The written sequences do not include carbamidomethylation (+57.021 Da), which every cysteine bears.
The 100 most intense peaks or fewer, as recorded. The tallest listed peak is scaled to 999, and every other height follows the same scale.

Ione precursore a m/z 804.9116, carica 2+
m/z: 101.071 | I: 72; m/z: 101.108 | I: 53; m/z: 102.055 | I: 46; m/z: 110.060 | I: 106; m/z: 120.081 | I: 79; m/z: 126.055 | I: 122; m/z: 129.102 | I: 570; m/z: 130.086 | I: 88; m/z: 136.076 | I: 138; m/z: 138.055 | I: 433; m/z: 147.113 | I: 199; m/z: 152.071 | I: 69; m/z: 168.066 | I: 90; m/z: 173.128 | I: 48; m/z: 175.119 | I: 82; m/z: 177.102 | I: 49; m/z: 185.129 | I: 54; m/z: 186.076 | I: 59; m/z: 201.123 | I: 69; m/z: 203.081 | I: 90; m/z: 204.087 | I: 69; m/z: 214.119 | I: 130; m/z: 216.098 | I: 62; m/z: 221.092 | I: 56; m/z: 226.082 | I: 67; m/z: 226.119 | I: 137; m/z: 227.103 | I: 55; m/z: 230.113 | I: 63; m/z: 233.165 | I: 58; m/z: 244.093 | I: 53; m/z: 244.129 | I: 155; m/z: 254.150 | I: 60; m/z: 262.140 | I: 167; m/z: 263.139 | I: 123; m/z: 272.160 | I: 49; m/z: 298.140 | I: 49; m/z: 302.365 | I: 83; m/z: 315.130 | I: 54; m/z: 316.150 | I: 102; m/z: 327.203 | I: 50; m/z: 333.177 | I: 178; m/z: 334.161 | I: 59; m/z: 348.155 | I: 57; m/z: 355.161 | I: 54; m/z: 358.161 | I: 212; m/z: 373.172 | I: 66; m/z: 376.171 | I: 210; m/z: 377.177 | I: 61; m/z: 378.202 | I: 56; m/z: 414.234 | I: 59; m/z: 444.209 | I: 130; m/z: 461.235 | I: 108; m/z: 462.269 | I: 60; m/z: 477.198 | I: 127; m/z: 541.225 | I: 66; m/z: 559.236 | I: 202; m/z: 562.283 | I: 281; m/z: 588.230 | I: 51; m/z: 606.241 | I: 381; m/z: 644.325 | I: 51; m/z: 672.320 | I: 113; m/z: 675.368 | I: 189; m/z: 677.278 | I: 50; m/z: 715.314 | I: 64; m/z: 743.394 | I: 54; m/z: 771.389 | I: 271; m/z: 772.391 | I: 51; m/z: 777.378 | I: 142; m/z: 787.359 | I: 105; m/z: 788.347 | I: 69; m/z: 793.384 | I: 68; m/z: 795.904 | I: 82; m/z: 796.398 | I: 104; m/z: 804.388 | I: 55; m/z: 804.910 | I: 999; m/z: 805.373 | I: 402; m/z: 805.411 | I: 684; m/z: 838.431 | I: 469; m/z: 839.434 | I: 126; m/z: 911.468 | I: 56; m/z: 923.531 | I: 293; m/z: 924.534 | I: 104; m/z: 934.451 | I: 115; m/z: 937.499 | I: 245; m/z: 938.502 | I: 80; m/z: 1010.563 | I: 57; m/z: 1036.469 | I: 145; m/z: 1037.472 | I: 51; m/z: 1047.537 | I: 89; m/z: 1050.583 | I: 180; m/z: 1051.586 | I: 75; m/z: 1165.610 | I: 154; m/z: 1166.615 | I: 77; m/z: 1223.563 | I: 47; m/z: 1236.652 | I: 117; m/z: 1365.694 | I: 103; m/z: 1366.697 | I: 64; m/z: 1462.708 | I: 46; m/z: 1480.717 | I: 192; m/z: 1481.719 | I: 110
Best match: KDEADLVYLTQADK - 0.99
Elemental formula: C70H113N17O26
Mass error: +2.7 ppm
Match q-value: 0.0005
From protein: Protein translocase subunit SecA (secA, Q5ZVH7)
Residues: 416-429
Organism: Legionella pneumophila
Precursor neutral mass: 1607.809 Da
Marked peaks: 804.910 precursor(2+), 805.411 precursor(2+) isotope, 129.102 y1-H2O, 838.431 y7, 562.283 y5, 771.389 b7, 937.499 y8, 559.236 b5, 147.113 y1, 1480.717 y13, 675.368 y6, 1050.583 y9, 333.177 y3, 262.140 y2, 244.129 b2, 1165.610 y10, 136.076 imm(Y), 226.119 b2-H2O, 444.209 b4, 839.434 y7 isotope, 263.139 int. VY, 1236.652 y11, 934.451 b8, 672.320 b6, 1481.719 y13 isotope, 461.235 y4, 796.398 precursor-NH3(2+), 1365.694 y12, 316.150 y3-NH3, 1047.537 b9, 130.086 y1-NH3, 795.904 precursor-H2O(2+), 938.502 y8 isotope, 1166.615 y10 isotope, 1051.586 y9 isotope, 101.071 imm(Q), 373.172 b3, 541.225 b5-H2O, 1366.697 y12 isotope, 230.113 int. TQ, 414.234 int. LTQA, 378.202 int. YLT, 227.103 b2-NH3, 355.161 b3-H2O, 315.130 int. QAD, 743.394 a7, 101.108 a1, 644.325 a6, 772.391 b7 isotope, 102.055 imm(E), 1462.708 b13

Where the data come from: Sample organism: Legionella pneumophila. Enzyme used for proteolysis: trypsin. Instrument: Q Exactive, HCD.